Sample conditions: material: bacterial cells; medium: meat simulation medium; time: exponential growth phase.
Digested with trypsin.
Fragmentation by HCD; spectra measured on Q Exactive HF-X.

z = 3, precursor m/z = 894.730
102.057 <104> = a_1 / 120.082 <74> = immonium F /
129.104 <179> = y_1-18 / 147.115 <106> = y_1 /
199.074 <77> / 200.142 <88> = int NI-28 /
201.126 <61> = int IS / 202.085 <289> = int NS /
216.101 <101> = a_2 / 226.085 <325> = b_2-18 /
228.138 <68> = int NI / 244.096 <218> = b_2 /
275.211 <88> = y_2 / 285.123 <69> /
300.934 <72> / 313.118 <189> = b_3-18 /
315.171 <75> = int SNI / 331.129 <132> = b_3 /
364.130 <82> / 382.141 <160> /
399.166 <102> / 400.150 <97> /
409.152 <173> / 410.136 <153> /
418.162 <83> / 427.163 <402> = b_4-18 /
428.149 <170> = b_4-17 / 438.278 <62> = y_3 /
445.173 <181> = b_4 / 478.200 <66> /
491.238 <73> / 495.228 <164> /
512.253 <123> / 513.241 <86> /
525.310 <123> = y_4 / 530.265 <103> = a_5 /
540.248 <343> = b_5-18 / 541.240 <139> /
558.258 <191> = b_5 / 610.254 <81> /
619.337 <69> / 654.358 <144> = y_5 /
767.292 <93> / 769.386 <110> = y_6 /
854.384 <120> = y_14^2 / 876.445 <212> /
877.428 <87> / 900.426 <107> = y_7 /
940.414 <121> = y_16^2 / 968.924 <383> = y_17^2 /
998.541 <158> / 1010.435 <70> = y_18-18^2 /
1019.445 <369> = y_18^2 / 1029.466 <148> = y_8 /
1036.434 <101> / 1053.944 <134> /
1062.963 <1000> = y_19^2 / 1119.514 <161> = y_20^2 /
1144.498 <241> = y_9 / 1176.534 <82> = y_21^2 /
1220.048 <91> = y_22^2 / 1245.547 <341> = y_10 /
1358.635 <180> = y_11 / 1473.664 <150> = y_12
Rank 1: ENSNISTGGDSFDLTDEMDESYKK
Assignment confidence: confident, 99%
PTMs: none
Theoretical neutral mass: 2681.1287 Da
Share of listed intensity explained: 74%
Bonds covered: 20 of 23
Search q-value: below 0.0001
Source protein: Glutathione biosynthesis bifunctional protein GshAB (gshAB, A0AAW8R9R6)
Residues: 661-684
Protein's organism: Carnobacterium divergens